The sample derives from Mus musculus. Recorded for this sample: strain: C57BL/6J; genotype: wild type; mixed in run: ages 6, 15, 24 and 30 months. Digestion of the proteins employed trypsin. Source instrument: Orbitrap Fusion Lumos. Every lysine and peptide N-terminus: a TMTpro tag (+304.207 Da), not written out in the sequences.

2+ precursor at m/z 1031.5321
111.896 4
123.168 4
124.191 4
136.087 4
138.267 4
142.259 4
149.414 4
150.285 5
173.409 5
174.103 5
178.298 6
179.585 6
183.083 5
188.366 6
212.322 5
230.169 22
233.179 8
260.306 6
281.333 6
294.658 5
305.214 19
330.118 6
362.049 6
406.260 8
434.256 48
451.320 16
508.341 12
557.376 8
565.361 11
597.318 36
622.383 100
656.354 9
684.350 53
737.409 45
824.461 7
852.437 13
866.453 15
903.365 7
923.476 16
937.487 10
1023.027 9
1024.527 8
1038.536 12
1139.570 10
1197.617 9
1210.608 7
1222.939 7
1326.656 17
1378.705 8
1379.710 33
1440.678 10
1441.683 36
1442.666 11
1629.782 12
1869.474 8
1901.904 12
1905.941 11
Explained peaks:
451.320,y1 +K
508.341,y2 +G
565.361,y3 +G
622.383,y4 +G
737.409,y5 +N(deam)
866.453,y6 +E
937.487,y7 +A
1038.536,y8 +T
1378.705,y12
434.256,b1 +E
597.318,b2 +Y
684.350,b3 +S
852.437,b5 +PA
923.476,b6 +A
1024.527,b7 +T
1440.678,b11
406.260,a1
656.354,a3
305.214,tag ion
Sequence: EYSPAATTAEN(deam)GGGK (prob. 99%)
Modified residues: deamidation on N11; Formula: C76[13C]14H142N18[15N]4O32; Error: -0.7 ppm; Cleavages seen: 13 of 14; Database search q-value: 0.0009; Source protein: Sodium/potassium-transporting ATPase subunit alpha-2 (Atp1a2, Q6PIE5); Protein positions: 8-22; Protein's organism: Mus musculus; Stretches of unproven order: P4-A5